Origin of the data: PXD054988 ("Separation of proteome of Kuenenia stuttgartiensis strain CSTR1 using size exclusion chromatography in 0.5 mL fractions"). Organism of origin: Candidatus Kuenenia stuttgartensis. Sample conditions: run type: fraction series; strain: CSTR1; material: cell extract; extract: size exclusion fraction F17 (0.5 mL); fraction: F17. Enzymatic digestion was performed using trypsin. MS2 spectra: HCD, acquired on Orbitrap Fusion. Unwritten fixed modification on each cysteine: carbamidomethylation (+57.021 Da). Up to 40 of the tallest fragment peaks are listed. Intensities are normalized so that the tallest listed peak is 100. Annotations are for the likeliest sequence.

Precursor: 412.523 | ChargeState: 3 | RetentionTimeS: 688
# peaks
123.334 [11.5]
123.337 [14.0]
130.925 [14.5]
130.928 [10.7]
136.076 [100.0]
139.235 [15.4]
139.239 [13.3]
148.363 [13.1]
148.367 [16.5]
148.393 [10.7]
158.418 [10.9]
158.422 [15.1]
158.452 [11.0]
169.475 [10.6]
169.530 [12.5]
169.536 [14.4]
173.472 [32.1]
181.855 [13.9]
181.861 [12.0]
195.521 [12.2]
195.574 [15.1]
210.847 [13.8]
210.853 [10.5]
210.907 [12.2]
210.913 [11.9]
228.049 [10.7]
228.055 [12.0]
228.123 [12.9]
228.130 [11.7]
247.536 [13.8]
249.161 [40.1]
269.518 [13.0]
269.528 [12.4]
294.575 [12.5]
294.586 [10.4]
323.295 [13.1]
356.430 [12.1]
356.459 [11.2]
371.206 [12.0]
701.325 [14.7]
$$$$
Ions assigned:
- y_3 +HSK, 371.21
- y_6 +TND, 701.33
- a_2, 249.16
- immonium Y, 136.08
Rank 1: YIEETNDHSK [weak]
Measured neutral mass: 1234.547 Da